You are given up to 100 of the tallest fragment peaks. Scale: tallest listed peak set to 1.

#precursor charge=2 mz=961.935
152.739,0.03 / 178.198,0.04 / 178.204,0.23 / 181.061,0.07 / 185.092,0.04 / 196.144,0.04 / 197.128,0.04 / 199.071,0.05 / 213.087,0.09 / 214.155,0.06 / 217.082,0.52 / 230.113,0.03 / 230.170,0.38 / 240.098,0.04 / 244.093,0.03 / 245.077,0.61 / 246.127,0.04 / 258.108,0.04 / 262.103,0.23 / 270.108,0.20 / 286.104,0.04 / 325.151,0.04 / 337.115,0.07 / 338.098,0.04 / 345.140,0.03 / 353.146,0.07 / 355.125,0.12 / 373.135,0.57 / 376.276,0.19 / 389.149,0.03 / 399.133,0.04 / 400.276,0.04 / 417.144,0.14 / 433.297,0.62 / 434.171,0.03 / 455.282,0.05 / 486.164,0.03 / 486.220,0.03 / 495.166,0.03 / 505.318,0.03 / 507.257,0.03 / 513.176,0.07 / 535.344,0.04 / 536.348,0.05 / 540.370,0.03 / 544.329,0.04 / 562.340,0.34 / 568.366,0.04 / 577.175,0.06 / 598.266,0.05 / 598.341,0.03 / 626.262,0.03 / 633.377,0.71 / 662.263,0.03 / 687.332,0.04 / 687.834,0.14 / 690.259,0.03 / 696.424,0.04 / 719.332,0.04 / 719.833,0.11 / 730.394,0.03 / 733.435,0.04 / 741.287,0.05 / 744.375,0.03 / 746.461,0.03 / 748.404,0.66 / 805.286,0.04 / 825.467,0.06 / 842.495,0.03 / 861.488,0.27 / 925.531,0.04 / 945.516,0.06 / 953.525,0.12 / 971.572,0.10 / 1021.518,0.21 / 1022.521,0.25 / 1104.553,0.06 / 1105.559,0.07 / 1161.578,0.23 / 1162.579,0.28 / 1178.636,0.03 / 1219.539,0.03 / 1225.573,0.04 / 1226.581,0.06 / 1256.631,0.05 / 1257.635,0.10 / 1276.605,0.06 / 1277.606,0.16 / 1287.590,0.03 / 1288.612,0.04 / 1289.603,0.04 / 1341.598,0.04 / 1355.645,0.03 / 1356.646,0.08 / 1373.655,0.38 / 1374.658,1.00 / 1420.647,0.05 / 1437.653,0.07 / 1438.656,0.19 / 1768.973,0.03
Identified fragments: 376.276 [y(1) +K(+229.16)] | 433.297 [y(2) +G] | 562.340 [y(3) +E] | 633.377 [y(4) +A] | 748.404 [y(5) +D] | 861.488 [y(6) +I] | 1021.518 [y(7) +C(+57.02)] | 1225.573 [y(9) +GM(+15.99)] | 1437.653 [y(11) +PD] | 719.332 [y(11)^2+] | 245.077 [b(2) +DE] | 373.135 [b(3) +Q] | 486.220 [b(4) +I] | 544.329 [y(3)-18] | 730.394 [y(5)-18] | 1104.553 [y(8)-64] | 1161.578 [y(9)-64] | 1276.605 [y(10)-64] | 1373.655 [y(11)-64] | 687.332 [y(11)-64^2+] | 355.125 [b(3)-18] | 217.082 [a(2)] | 345.140 [a(3)] | 185.092 [PD-28 internal] | 213.087 [PD internal] | 230.113 [EQ-28 internal] | 240.098 [EQ-18 internal] | 258.108 [EQ internal] | 270.108 [PDG internal] | 389.149 [C(+57.02)ID internal] | 417.144 [PDGM(+15.99) internal] | 577.175 [PDGM(+15.99)C(+57.02) internal] | 690.259 [PDGM(+15.99)C(+57.02)I internal] | 230.170 [cleaved tag] | 1022.521 [y(7) isotope] | 1105.559 [y(8)-64 isotope] | 1162.579 [y(9)-64 isotope] | 1226.581 [y(9) isotope]
Peptide call: DEQIPDGM(+15.99)C(+57.02)IDAEGK(+229.16) [confident, 99%]
PTMs: oxidation on M8, carbamidomethylation on C9 and a TMT 6/10/11-plex tag on K15
Molecular formula: C75[13C]4H128N19[15N]O31S2
Monoisotopic mass: 1921.8600 Da
Share of listed intensity explained: 62%
Source protein: Regucalcin (Rgn, Q64374)
Protein positions: 199-213
Protein's organism: Mus musculus
Observed mass: 1921.855 Da
Order taken from the database: D1-E2, P5-D6, G7-M8

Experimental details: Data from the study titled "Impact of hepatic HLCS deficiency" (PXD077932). Organism(s): Mus musculus. Sample conditions: run type: fraction series; material: liver; genotype: Hlcs floxed; time: 24 h fasted; tmt mix: eGFP-injected control and iCre-injected Hlcs liver knockout; fraction: 13. The peptides come from proteins digested with trypsin. Peptides were fragmented with HCD and the spectra were recorded on Orbitrap Fusion Lumos.